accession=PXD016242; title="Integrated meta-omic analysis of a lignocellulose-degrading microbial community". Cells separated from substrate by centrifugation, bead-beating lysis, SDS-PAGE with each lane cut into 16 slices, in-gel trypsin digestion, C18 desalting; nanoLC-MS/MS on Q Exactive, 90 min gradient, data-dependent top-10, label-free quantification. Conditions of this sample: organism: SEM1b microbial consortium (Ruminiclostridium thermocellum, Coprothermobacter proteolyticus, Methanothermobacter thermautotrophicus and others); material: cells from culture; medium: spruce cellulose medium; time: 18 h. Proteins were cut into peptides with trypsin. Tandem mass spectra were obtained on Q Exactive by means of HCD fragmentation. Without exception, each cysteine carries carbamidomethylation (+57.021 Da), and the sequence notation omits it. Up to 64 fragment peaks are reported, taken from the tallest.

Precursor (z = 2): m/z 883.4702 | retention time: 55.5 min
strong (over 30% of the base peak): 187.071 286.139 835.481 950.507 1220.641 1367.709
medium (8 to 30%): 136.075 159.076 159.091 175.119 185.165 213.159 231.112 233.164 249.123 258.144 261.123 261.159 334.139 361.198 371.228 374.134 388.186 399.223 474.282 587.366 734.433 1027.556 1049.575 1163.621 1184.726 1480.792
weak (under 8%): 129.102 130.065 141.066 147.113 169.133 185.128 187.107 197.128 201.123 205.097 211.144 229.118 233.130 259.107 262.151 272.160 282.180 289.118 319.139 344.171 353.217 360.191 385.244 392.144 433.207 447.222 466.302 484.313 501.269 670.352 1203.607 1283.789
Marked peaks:
- 159.08: a2
- 159.09: immonium W
- 175.12: y1
- 185.17: int. VL-CO
- 187.07: b2
- 201.12: int. EV-CO
- 205.10: int. FG
- 213.16: int. VL
- 229.12: int. EV
- 231.11: int. TF-H2O
- 233.16: int. LF-CO
- 249.12: int. TF
- 258.14: a3
- 261.16: int. LF
- 286.14: b3
- 319.14: int. FGN
- 344.17: y2-NH3
- 361.20: y2
- 399.22: b4
- 474.28: y3
- 587.37: y4
- 734.43: y5
- 835.48: y6
- 950.51: y7
- 1049.58: y8
- 1163.62: y9
- 1203.61: y10-NH3
- 1220.64: y10
- 1367.71: y11
- 1480.79: y12
Assignment: GEVLFGNVDTFLIWR (99%)
PTMs: none; Molecular formula: C84H124N20O22; Share of listed intensity explained: 73%; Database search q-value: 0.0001; Protein match: Glycerol kinase (glpK, B5Y790); Protein positions: 159-173; Neutral mass: 1764.926 Da; Order not fixed by the main ion series: G1-E2
Another precursor seems to contribute: VSLAIVPLLASTGLVVSK (2+, m/z 884.05): y1 147.11, b2 187.11, b4 371.23, b5 484.31, y12 1184.73, y13 1283.79